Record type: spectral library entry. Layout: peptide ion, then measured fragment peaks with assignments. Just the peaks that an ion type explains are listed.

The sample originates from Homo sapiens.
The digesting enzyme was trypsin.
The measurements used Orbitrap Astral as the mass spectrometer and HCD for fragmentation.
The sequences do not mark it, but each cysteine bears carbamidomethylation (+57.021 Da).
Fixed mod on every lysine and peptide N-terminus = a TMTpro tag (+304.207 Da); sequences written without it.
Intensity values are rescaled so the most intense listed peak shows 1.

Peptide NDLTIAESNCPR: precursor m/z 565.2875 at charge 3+
'112.086','0.067' <imm. R-NH3>
'158.091','0.093' <y1-NH3>
'173.093','0.085' <internal AE-CO>
'175.118','0.167' <y1>
'201.086','0.101' <internal AE>
'202.083','0.065' <internal SN>
'255.145','0.200' <y2-NH3>
'272.171','0.173' <y2>
'305.213','0.091' <tag ion>
'415.174','0.135' <y3-NH3>
'419.255','0.121' <b1>
'432.200','0.121' <y3>
'534.285','1.000' <b2>
'546.243','0.104' <y4>
'616.252','0.080' <y5-NH3>
'633.273','0.540' <y5>
'647.366','0.368' <b3>
'720.423','0.053' <a4>
'730.406','0.754' <b4-H2O>
'744.300','0.106' <y6-H2O>
'748.417','0.579' <b4>
'762.320','0.635' <y6>
'816.330','0.085' <y7-NH3>
'833.354','0.926' <y7>
'861.493','0.103' <b5>
'946.448','0.288' <y8>
'1047.485','0.066' <y9>
P(correct): 99%